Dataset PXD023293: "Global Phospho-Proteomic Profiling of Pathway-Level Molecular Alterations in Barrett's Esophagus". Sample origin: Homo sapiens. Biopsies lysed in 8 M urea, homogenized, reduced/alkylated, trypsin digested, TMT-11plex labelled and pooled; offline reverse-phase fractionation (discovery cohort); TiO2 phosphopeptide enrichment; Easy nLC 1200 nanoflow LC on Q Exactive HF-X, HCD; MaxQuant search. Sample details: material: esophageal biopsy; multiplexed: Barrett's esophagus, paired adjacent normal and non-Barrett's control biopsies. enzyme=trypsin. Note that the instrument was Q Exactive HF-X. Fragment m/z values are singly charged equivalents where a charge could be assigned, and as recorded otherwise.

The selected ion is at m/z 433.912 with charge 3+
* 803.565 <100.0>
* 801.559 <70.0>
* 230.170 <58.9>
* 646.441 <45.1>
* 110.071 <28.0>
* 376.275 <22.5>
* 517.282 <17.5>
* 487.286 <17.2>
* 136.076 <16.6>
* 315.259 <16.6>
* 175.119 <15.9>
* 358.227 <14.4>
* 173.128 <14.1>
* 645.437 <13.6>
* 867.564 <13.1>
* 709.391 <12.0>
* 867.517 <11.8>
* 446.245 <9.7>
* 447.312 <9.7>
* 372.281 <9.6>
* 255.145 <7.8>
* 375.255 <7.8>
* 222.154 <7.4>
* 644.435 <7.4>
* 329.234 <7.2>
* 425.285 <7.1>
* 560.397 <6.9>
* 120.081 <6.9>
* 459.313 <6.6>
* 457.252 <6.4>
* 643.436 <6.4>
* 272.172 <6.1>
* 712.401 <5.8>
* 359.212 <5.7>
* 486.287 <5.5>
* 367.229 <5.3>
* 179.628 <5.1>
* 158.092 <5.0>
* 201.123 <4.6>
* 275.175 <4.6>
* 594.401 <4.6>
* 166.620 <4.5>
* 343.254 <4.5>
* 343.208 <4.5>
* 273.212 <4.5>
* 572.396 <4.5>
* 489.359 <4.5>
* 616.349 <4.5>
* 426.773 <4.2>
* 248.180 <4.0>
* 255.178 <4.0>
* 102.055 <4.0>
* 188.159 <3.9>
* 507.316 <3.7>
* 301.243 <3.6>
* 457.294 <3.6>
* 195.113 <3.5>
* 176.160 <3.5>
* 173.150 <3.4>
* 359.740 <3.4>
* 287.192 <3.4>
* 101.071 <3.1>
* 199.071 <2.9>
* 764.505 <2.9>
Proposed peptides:
1) [+229.1629]-ESAVNLNAPR [probable]
PTMs: a TMT 6/10/11-plex tag on the N-terminus | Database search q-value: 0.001 | Measured neutral mass: 1298.714 Da | Order taken from the database: N5-L6
Annotated peaks:
* 230.170 = cleaved tag
* 517.282 = b3
* 175.119 = y1
* 446.245 = b2
* 255.145 = y2-17
* 457.252 = y4
* 272.172 = y2
* 359.212 = b1
* 158.092 = y1-17
* 343.208 = y3
* 616.349 = b4
* 102.055 = Imm-E